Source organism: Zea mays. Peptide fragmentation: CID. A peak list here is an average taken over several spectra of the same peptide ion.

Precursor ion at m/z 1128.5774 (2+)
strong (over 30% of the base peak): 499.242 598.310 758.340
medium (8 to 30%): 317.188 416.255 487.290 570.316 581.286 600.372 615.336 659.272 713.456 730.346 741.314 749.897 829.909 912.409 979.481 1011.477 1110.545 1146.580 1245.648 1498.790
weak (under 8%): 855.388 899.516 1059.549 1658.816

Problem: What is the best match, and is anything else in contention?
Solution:
1. AQVEAVC[Carbamidomethyl]PGVVSC[Carbamidomethyl]ADILAVAAR, 99%

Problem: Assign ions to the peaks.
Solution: 317.188 y3 | 416.255 y4 | 487.290 y5 | 499.242 b5 | 570.316 a6 | 581.286 b6-NH3 | 598.310 b6 | 600.372 y6 | 713.456 y7 | 730.346 a7 | 741.314 b7-NH3 | 749.897 y15++ | 758.340 b7 | 829.909 y16++ | 855.388 b8 | 899.516 y9 | 912.409 b9 | 979.481 y19++ | 1011.477 b10 | 1059.549 y10 | 1110.545 b11 | 1146.580 y11 | 1245.648 y12 | 1498.790 y15 | 1658.816 y16

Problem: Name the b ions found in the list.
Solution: b5, b6, b7, b8, b9, b10 and b11.

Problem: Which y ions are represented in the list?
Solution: y3, y4, y5, y6, y7, y9, y10, y11, y12, y15, y16 and y19.

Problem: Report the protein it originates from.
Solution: Peroxidase 70 (PER70, A5H452), residues 110 to 131.

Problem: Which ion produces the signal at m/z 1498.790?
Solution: The signal at m/z 1498.790 corresponds to y15, namely the last 15 residues (PGVVSCADILAVAAR), charge 1+.